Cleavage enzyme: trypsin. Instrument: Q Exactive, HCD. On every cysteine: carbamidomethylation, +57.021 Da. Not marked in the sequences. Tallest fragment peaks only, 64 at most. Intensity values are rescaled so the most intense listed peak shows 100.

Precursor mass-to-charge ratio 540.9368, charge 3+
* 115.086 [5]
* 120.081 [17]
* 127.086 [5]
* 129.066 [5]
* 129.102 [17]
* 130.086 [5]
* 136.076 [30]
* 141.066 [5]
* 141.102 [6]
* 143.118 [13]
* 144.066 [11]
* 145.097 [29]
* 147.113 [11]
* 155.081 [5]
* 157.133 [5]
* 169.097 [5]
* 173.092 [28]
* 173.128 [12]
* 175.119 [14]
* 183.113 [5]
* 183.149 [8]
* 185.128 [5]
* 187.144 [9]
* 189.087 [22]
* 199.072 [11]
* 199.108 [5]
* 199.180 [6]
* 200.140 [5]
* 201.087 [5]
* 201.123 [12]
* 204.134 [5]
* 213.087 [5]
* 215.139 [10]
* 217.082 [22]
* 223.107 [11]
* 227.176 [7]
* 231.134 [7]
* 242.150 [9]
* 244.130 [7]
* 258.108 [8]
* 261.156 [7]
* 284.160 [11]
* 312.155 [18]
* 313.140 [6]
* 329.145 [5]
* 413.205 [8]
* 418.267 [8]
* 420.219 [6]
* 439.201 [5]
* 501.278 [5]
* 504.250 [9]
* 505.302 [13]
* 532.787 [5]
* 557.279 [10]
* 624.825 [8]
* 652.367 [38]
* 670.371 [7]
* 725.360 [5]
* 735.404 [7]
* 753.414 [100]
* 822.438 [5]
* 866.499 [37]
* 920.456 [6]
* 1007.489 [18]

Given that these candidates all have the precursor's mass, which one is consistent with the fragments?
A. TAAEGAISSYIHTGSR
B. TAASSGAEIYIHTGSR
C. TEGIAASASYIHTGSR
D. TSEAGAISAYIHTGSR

Answer: A

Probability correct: 0.99
Fragment matches:
immonium Y	136.076
a2	145.097
b2-H2O	155.081
b2	173.092
y1	175.119
internal GAI	242.150
b3	244.130
internal AEG	258.108
internal AAEG	329.145
y4	420.219
y9²⁺	504.250
y5	557.279
y12²⁺	624.825
y6	670.371
y8	920.456
y9	1007.489